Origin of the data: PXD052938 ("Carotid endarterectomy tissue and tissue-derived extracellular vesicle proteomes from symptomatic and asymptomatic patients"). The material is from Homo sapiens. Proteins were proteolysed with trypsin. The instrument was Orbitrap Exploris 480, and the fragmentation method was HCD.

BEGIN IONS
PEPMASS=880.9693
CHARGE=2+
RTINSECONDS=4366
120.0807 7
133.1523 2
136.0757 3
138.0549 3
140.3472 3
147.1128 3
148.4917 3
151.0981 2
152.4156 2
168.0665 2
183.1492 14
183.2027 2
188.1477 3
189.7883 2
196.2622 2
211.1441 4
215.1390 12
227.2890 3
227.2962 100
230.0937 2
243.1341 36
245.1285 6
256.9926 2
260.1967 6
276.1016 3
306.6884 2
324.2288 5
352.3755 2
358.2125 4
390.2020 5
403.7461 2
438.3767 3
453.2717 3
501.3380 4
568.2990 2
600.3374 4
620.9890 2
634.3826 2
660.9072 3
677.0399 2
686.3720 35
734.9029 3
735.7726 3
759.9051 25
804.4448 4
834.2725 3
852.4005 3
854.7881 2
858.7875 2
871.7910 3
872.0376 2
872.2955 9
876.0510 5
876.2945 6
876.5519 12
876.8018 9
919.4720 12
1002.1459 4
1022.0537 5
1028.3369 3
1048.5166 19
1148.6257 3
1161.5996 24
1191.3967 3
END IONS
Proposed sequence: IEFPILEDSSELQLK - 0.99
Mods: none | Elemental formula: C80H129N17O27 | Calculated mass: 1759.9244 Da | Share of listed intensity explained: 50% | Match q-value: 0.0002 | Source protein: CD109 antigen (CD109, Q6YHK3) | Location: 430-444 | Taxon: Homo sapiens | Neutral mass: 1759.924 Da
What each peak is:
| m/z | ion |
|---|---|
| 147.1128 | y1 |
| 260.1967 | y2 |
| 501.3380 | y4 |
| 804.4448 | y7 |
| 919.4720 | y8 |
| 1048.5166 | y9 |
| 1161.5996 | y10 |
| 686.3720 | y12++ |
| 759.9051 | y13++ |
| 243.1341 | b2 |
| 390.2020 | b3 |
| 600.3374 | b5 |
| 215.1390 | a2 |
| 183.1492 | internal-PI-CO |
| 211.1441 | internal-PI |
| 245.1285 | internal-FP |
| 324.2288 | internal-PIL |
| 358.2125 | internal-FPI |
| 453.2717 | internal-PILE |
| 568.2990 | internal-PILED |
| 120.0807 | imm. F |